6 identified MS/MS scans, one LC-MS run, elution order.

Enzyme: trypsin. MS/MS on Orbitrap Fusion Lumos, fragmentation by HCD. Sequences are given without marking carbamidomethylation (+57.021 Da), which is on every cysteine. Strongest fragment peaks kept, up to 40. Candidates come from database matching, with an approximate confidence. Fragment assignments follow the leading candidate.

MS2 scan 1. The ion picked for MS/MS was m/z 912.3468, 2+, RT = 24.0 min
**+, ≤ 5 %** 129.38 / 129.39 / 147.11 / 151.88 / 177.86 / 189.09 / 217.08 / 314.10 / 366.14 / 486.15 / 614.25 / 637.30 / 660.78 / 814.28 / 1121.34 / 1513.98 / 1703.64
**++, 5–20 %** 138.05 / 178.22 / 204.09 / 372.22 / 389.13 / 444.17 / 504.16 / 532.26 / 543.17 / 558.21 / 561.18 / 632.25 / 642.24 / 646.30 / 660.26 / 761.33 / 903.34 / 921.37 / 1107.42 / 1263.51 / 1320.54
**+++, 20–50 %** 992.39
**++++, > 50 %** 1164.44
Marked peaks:
y(1)+ +K 147.11
y(3)+ +PQ 372.22
y(4)+ +C 532.26
y(5)+ +N 646.30
y(6)+ +D 761.33
y(7)+ +C 921.37
y(8)+ +A 992.39
y(9)+ +D 1107.42
y(10)+ +G 1164.44
y(11)+ +V 1263.51
y(11)++ 632.25
y(12)+ +G 1320.54
y(12)++ 660.78
b(2)+ +DT 217.08
b(4)+ +DG 389.13
b(5)+ +D 504.16
b(6)+ +G 561.18
b(7)+ +V 660.26
b(10)+ +GDA 903.34
b(3)-H2O+ 314.10
b(5)-H2O+ 486.15
b(6)-H2O+ 543.17
b(7)-H2O+ 642.24
b(9)-H2O+ 814.28
a(2)+ 189.09
First choice: DTDGDGVGDACDNCPQK
ID confidence: very high
Also possible: -

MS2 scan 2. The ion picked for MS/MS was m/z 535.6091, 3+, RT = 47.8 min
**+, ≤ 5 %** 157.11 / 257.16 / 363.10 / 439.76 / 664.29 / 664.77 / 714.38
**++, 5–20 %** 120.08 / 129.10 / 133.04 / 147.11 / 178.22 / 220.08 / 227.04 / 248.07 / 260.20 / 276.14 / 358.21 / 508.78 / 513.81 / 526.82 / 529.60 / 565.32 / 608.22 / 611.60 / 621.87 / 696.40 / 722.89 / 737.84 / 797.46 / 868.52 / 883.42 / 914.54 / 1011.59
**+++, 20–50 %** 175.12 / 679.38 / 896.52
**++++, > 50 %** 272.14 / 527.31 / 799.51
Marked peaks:
y(1)+ +K 147.11
y(8)++ 508.78
y(9)++ +L 565.32
y(10)++ +I 621.87
y(11)++ +D 679.38
y(12)++ +S 722.89
b(2)+ +CS 248.07
b(3)+ +D 363.10
y(1)-H2O+ 129.10
y(12)-NH3++ 714.38
a(1)+ 133.04
a(2)+ 220.08
precursor-H2O+++ 529.60
First choice: CSDILNEIKDRNK
ID confidence: very high
Also possible: -

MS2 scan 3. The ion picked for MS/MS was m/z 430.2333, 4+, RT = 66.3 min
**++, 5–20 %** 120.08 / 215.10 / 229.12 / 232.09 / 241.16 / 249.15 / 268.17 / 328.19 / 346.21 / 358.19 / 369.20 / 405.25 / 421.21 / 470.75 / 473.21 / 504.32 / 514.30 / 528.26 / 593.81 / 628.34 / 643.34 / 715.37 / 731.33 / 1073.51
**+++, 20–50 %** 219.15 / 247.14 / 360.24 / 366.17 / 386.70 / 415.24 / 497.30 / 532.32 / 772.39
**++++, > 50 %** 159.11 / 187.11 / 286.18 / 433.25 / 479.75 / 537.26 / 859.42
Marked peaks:
y(3)+ +GRK 360.24
y(4)+ +H 497.30
y(4)++ 249.15
y(5)+ +M 628.34
y(6)+ +S 715.37
y(6)++ 358.19
y(7)+ +G 772.39
y(7)++ 386.70
y(8)+ +S 859.42
y(9)++ +V 479.75
y(10)+ +D 1073.51
y(10)++ 537.26
y(11)++ +I 593.81
y(12)++ +V 643.34
b(2)+ +SV 187.11
b(3)+ +V 286.18
b(4)+ +F 433.25
b(5)+ +V 532.32
y(8)-H2O++ 421.21
y(9)-H2O++ 470.75
y(10)-H2O++ 528.26
b(3)-H2O+ 268.17
b(4)-H2O+ 415.24
b(5)-H2O+ 514.30
a(2)+ 159.11
a(4)+ 405.25
a(5)+ 504.32
int. DV 215.10
int. VF-CO 219.15
int. ID 229.12
int. SGS 232.09
int. VF 247.14
int. VID 328.19
int. VVF 346.21
immonium F 120.08
First choice: SVVFVIDVSGSMHGRK
ID confidence: very high
Also possible: -

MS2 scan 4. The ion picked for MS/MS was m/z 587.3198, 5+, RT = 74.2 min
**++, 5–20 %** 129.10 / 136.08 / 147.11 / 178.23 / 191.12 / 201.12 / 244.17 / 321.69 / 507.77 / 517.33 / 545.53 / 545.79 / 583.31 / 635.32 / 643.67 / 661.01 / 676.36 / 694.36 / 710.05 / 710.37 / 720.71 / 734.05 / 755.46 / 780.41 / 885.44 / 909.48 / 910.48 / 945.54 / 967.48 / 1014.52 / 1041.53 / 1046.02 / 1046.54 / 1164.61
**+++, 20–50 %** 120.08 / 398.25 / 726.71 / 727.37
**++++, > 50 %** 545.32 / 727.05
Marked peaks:
y(1)+ +K 147.11
y(6)+ 780.41
y(8)+ +PH 1014.52
y(8)++ 507.77
y(11)++ +PGT 635.32
y(18)+++ 694.36
y(19)+++ +P 726.71
b(3)+ +RLQ 398.25
b(4)+ +F 545.32
b(5)++ +P 321.69
b(6)+ +L 755.46
y(1)-H2O+ 129.10
b(3)-NH3++ 191.12
a(4)+ 517.33
immonium F 120.08
immonium Y 136.08
y(19)+++ isotope 727.05
First choice: RLQFPLPTSQRPLEPGTPHWANYVK
ID confidence: high
Also possible: -

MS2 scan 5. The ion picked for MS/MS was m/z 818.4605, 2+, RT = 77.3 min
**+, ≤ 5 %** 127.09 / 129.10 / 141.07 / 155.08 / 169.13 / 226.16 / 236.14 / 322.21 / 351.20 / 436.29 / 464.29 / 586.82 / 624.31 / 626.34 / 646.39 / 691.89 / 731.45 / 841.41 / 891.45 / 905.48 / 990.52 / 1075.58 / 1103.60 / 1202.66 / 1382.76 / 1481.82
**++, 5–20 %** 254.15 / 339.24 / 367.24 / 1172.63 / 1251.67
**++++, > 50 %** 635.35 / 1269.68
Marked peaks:
y(6)+ 646.39
y(9)+ +SGD 905.48
y(11)+ +GL 1075.58
y(12)+ +P 1172.63
y(12)++ 586.82
y(13)+ +P 1269.68
y(13)++ 635.35
y(14)+ +L 1382.76
y(14)++ 691.89
b(2)+ +GP 155.08
b(3)+ +V 254.15
b(4)+ +L 367.24
b(5)+ +P 464.29
b(8)+ +PGL 731.45
b(11)+ +SGD 990.52
y(13)-H2O+ 1251.67
y(13)-H2O++ 626.34
b(3)-H2O+ 236.14
a(2)+ 127.09
a(3)+ 226.16
a(4)+ 339.24
a(5)+ 436.29
First choice: GPVLPPGLSGDGSLLTR
ID confidence: high
Also possible: -

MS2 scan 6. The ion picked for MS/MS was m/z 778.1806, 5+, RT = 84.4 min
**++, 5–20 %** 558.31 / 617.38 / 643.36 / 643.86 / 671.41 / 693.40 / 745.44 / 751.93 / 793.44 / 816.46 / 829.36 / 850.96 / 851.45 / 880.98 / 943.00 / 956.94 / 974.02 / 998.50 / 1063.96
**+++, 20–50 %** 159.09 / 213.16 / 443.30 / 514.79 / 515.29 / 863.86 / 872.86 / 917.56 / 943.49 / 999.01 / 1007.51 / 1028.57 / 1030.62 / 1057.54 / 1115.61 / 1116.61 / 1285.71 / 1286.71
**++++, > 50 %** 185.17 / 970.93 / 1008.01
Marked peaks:
y(4)+ 443.30
y(6)+ +DI 671.41
y(8)+ +FV 917.56
y(9)+ +L 1030.62
y(14)++ 751.93
y(15)++ +E 816.46
y(16)++ +E 880.98
y(17)++ +W 974.02
y(20)++ +SPV 1115.61
b(13)++ 829.36
b(14)++ +S 872.86
b(16)++ +PV 970.93
b(17)++ +W 1063.96
b(14)-H2O++ 863.86
immonium W 159.09
First choice: IECVLRENCHCGESPVWEEASNSLLFVDIPAKK
ID confidence: high
Also possible: -